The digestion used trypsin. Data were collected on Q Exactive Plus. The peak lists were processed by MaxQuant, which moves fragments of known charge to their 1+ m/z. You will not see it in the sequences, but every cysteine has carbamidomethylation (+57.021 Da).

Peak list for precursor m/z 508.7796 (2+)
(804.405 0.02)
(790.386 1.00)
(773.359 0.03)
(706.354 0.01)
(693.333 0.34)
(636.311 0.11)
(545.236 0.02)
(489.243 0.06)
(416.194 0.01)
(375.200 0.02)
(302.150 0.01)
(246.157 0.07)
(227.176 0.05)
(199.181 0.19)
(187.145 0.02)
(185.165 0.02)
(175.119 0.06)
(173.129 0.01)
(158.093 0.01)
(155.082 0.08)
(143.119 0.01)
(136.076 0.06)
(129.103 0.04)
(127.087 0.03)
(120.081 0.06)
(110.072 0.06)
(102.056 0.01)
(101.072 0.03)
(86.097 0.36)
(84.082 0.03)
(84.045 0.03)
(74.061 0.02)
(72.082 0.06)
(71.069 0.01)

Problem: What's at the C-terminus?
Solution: Arginine [R].

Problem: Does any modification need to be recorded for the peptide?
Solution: No, nothing to report.

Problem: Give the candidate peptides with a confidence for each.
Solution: LLPGFNEAR - 99%

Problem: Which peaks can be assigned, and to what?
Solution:
mz,ion
84.045,imm. E-H2O
86.097,imm. L/I
102.056,imm. E
120.081,imm. F
127.087,internal PG-CO
155.082,internal PG
158.093,y(1)-NH3
175.119,y(1)
199.181,a(2)
227.176,b(2)
246.157,y(2)
302.150,internal PGF
375.200,y(3)
416.194,internal PGFN
489.243,y(4)
545.236,internal PGFNE
636.311,y(5)
693.333,y(6)
773.359,y(7)-NH3
790.386,y(7)